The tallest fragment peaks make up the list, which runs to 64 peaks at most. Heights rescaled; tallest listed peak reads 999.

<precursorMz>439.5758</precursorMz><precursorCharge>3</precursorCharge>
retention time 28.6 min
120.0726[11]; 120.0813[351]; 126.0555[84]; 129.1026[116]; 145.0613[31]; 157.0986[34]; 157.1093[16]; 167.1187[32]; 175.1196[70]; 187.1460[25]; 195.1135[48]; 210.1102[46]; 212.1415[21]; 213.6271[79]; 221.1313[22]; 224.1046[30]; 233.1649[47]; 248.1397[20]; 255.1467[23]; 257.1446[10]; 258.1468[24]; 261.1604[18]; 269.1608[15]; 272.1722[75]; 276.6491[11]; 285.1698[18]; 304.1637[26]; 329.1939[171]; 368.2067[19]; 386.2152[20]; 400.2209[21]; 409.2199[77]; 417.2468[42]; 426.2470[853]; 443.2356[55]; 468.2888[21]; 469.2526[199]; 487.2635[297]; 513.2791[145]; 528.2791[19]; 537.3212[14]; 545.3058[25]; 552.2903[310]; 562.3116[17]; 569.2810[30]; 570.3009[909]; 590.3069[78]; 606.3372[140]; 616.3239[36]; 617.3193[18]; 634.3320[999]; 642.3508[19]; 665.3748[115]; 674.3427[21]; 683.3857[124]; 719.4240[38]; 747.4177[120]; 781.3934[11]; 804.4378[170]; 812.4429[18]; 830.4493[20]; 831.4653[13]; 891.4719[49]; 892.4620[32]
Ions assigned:
ion	m/z
immonium F	120.0813
internal GS	145.0613
y1-H2O	157.1093
y1	175.1196
y4++	213.6271
internal FL-CO	233.1649
y5-H2O++	248.1397
y2-NH3	255.1467
y5++	257.1446
internal LGS	258.1468
internal FL	261.1604
y2	272.1722
y6-H2O++	276.6491
b2	285.1698
y3	329.1939
b3-H2O	368.2067
b3	386.2152
y4-NH3	409.2199
y4	426.2470
b4-H2O	469.2526
b4	487.2635
y5	513.2791
y6-H2O	552.2903
y6	570.3009
a5	606.3372
b5-H2O	616.3239
b5	634.3320
y7-H2O	665.3748
y7	683.3857
a6	719.4240
b6	747.4177
b7	804.4378
y8-H2O	812.4429
y8	830.4493
b8	891.4719
Matches:
- RQTTFLGSPGPR [very strong, 99%]
Mods: none; Chemical formula: C57H93N19O17; Monoisotopic mass: 1315.6997 Da; Precursor mass error: +4.5 ppm; Matched intensity: 86%; Bonds covered: 10 of 11; Neutral mass: 1315.706 Da; Residues the ladder does not order: R1-Q2

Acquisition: The sample under study is from Homo sapiens. For these spectra the fragmentation method was HCD.